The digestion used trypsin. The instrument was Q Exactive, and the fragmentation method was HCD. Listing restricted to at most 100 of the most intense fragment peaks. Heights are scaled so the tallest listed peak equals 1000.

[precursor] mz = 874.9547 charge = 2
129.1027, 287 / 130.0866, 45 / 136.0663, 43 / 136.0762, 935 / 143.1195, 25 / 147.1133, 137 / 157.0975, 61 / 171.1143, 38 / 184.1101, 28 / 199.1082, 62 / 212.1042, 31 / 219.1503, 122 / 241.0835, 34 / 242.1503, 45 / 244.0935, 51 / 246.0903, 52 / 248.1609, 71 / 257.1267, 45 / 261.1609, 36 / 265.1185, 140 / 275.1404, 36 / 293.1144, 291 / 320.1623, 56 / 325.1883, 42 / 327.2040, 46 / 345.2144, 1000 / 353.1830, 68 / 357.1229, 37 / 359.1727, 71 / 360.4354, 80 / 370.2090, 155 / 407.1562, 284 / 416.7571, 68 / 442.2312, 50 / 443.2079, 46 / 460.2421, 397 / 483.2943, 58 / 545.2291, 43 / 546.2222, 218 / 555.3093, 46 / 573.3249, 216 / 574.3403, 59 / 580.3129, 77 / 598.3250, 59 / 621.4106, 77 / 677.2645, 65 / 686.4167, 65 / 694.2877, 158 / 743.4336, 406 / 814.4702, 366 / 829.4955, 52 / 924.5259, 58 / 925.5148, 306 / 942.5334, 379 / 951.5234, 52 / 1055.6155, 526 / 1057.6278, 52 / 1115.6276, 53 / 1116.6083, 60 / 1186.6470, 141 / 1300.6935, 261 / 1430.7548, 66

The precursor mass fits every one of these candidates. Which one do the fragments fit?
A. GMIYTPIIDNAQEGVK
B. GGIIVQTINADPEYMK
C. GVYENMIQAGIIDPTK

Best fit: C

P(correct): 0.99
Peak assignments: 129.1027 = a(2)+, 130.0866 = y(1)-NH3+, 136.0762 = Y immonium, 143.1195 = int. GI-CO, 147.1133 = y(1)+, 157.0975 = b(2)+, 171.1143 = int. GI, 199.1082 = int. PT, 242.1503 = int. IQ, 244.0935 = int. EN, 246.0903 = int. NM, 248.1609 = y(2)+, 257.1267 = int. QAG, 265.1185 = int. YE-CO, 293.1144 = int. YE, 320.1623 = b(3)+, 327.2040 = y(3)-H2O+, 345.2144 = y(3)+, 370.2090 = int. IQAG, 407.1562 = int. YEN, 442.2312 = y(4)-H2O+, 460.2421 = y(4)+, 546.2222 = b(5)-NH3+, 555.3093 = y(5)-H2O+, 573.3249 = y(5)+, 677.2645 = b(6)-NH3+, 686.4167 = y(6)+, 694.2877 = b(6)+, 743.4336 = y(7)+, 814.4702 = y(8)+, 924.5259 = y(9)-H2O+, 942.5334 = y(9)+, 1055.6155 = y(10)+, 1186.6470 = y(11)+, 1300.6935 = y(12)+